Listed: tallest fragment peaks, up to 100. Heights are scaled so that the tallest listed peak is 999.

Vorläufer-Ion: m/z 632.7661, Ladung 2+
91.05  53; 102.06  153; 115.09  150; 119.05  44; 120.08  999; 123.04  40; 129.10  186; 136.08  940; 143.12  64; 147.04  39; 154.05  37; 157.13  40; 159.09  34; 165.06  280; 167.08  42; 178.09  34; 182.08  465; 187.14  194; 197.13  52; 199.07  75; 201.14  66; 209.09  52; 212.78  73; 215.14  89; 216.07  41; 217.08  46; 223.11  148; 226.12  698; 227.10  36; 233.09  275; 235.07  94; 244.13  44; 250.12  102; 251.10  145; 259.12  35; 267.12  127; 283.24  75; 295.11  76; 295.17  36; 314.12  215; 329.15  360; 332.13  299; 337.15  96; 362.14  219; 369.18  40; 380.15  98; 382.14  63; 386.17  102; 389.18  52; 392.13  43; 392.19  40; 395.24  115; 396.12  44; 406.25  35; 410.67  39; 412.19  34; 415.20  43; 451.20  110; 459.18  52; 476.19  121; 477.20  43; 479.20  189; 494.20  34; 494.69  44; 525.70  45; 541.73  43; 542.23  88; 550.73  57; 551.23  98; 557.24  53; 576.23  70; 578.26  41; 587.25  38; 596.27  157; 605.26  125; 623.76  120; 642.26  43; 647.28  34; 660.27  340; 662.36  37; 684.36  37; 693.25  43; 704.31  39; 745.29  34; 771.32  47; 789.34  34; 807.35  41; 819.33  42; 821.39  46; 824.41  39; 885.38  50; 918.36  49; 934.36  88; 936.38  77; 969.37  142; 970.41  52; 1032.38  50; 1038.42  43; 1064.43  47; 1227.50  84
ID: YSEPQPSM[+15.9949]FY
Chance of being right: 0.99
Formula: C58H77N11O19S; Calculated monoisotopic mass: 1263.5118 Da; Precursor mass error: +4.6 ppm; Backbone bonds with an ion: 7 of 9; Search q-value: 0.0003; Protein: Rap guanine nucleotide exchange factor 1 (RAPGEF1, Q13905); Residues: 561-570; Precursor neutral mass: 1263.518 Da
Assigned peaks: 182.08 = y1; 329.15 = y2; 476.19 = y3; 660.27 = y5; 885.38 = y7; 251.10 = b2; 380.15 = b3; 477.20 = b4; 605.26 = b5; 789.34 = b7; 936.38 = b8; 412.19 = y3-CH4SO; 596.27 = y5-CH4SO; 642.26 = y5-H2O; 821.39 = y7-CH4SO; 233.09 = b2-H2O; 362.14 = b3-H2O; 459.18 = b4-H2O; 587.25 = b5-H2O; 771.32 = b7-H2O; 918.36 = b8-H2O; 223.11 = a2; 623.76 = precursor-H2O^2; 199.07 = internal SE-H2O; 209.09 = internal EP-H2O; 217.08 = internal SE; 226.12 = internal PQ; 227.10 = internal EP; 235.07 = internal SM[+15.9949]; 267.12 = internal M[+15.9949]F-CO; 295.11 = internal M[+15.9949]F; 314.12 = internal PSM[+15.9949]-H2O; 332.13 = internal PSM[+15.9949]; 382.14 = internal SM[+15.9949]F; 479.20 = internal PSM[+15.9949]F; 557.24 = internal PQPSM[+15.9949]; 704.31 = internal PQPSM[+15.9949]F; 102.06 = E immonium; 120.08 = F immonium; 136.08 = Y immonium

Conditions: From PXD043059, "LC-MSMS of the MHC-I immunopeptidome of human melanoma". Organism: Homo sapiens. The peptides under study were measured in the absence of a protease digestion step. The spectra were recorded on orbitrap.